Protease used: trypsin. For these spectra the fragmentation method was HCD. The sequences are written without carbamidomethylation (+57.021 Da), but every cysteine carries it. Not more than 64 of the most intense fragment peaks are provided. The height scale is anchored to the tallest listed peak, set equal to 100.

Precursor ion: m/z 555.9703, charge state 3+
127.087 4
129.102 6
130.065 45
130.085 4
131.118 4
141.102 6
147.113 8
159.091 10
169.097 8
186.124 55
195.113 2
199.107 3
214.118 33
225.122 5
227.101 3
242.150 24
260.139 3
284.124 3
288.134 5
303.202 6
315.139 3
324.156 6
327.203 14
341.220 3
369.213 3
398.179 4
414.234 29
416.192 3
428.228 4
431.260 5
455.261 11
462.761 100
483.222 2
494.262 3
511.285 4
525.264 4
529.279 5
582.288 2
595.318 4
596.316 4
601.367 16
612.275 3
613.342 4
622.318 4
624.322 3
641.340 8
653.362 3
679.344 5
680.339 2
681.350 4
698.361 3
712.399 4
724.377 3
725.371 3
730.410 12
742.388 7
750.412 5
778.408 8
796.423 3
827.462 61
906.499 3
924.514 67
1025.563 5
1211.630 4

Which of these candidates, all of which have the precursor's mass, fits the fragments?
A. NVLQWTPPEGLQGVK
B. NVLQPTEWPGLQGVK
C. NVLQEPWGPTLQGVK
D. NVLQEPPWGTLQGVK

A

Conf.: 0.99
Fragment assignments:
y1-H2O	129.102
y1-NH3	130.085
y1	147.113
W immonium	159.091
a2	186.124
int. PP	195.113
int. TP	199.107
b2	214.118
int. PE	227.101
int. LQ	242.150
int. WT-CO	260.139
int. PEG	284.124
int. WT	288.134
y3	303.202
int. PPE	324.156
b3	327.203
int. VLQ	341.220
int. QWT-H2O	398.179
y8++	414.234
int. QWT	416.192
int. LQW	428.228
y4	431.260
b4	455.261
y9++	462.761
int. PPEGL	494.262
int. PEGLQ	525.264
int. LQWT	529.279
int. PEGLQG	582.288
y6	601.367
a5	613.342
int. PPEGLQ	622.318
b5	641.340
y7-H2O	712.399
b6-H2O	724.377
y7	730.410
b6	742.388
y8	827.462
y9-H2O	906.499
y9	924.514
y10	1025.563
y11	1211.630